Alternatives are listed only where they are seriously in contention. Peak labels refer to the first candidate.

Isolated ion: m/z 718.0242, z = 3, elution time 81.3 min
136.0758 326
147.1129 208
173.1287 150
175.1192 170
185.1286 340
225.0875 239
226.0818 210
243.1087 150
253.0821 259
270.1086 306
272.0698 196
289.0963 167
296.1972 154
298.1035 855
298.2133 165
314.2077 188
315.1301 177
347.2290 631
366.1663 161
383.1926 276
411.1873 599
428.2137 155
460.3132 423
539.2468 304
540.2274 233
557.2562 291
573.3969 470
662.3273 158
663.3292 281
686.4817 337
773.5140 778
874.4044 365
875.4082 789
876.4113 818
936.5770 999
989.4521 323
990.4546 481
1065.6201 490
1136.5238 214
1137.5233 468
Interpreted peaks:
m/z 936.58: y8
m/z 298.10: b2-NH3
m/z 773.51: y7
m/z 347.23: y3
m/z 411.19: b3-NH3
m/z 1065.62: y9
m/z 573.40: y5
m/z 460.31: y4
m/z 686.48: y6
m/z 136.08: imm. Y
m/z 539.25: b4-H2O
m/z 557.26: b4
m/z 540.23: b4-NH3
m/z 147.11: y1
m/z 314.21: internal-SLL
m/z 315.13: b2
m/z 289.10: internal-C(cam)Q
m/z 428.21: b3
m/z 296.20: internal-SLL-H2O
m/z 243.11: internal-QN
Candidate: (cam)-QEIEC(cam)QNQEYSLLLSIK (outside chance); alternatively QE(cam)IEC(cam)QNQEYSLLLSIK (outside chance)
The doubt is over which residue is modified.

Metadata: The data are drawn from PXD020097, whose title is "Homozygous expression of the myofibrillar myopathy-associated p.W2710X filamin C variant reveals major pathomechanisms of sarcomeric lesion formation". Sample origin: Mus musculus. The enzyme used for digestion was trypsin. For these measurements the instrument was Q Exactive.